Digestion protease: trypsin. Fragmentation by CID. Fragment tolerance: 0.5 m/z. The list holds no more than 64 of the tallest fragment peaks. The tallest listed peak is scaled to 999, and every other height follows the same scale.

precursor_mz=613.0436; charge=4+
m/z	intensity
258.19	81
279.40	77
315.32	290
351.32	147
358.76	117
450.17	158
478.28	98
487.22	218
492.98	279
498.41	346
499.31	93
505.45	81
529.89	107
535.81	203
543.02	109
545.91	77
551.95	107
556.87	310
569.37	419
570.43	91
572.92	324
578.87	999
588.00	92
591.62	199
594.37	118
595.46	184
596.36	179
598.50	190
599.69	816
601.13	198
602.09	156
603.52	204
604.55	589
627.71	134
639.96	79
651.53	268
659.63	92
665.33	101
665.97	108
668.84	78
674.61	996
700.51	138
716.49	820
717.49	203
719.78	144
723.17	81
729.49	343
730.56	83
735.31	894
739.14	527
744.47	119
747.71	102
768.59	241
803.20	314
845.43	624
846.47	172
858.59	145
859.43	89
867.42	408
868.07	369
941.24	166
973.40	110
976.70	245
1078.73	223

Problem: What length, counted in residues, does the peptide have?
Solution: A total of 20 residues.

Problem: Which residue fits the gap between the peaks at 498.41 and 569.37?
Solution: The difference is 70.96, which corresponds to alanine (A), residue mass 71.04.

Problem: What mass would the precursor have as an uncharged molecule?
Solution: M = (m/z − 1.00728) × 4 = 2448.145 Da.

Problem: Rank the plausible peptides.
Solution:
  FVTENM(+15.99)DRPIQEQEFAFGFK: 99%

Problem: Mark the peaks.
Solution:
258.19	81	none
279.40	77	none
315.32	290	none
351.32	147	y3
358.76	117	y6^2
450.17	158	none
478.28	98	none
487.22	218	none
492.98	279	none
498.41	346	y4
499.31	93	y4 iso1
505.45	81	b8^2
529.89	107	none
535.81	203	none
543.02	109	none
545.91	77	none
551.95	107	y9^2
556.87	310	none
569.37	419	y5
570.43	91	y5 iso1
572.92	324	none
578.87	999	none
588.00	92	none
591.62	199	none
594.37	118	none
595.46	184	none
596.36	179	none
598.50	190	none
599.69	816	none
601.13	198	none
602.09	156	none
603.52	204	none
604.55	589	none
627.71	134	none
639.96	79	none
651.53	268	none
659.63	92	none
665.33	101	none
665.97	108	none
668.84	78	none
674.61	996	b11^2
700.51	138	none
716.49	820	y6
717.49	203	y6 iso1
719.78	144	none
723.17	81	none
729.49	343	none
730.56	83	none
735.31	894	y18^3
739.14	527	b12^2
744.47	119	none
747.71	102	none
768.59	241	none
803.20	314	b13^2
845.43	624	y7
846.47	172	y7 iso1
858.59	145	b14-H2O^2
859.43	89	none
867.42	408	b14^2
868.07	369	none
941.24	166	b15^2
973.40	110	y8
976.70	245	b16^2
1078.73	223	b18^2

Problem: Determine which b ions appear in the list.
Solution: b8, b11, b12, b13, b14, b15, b16 and b18.

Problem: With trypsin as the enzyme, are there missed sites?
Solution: Count: 0.

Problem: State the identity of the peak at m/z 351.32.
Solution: m/z 351.32 is labelled y3, which refers to the last 3 residues (GFK), charge 1+.

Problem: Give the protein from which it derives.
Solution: EF-hand domain-containing protein (A0A8W8IHX0), residues 144 to 163 (shared; other genes: 3).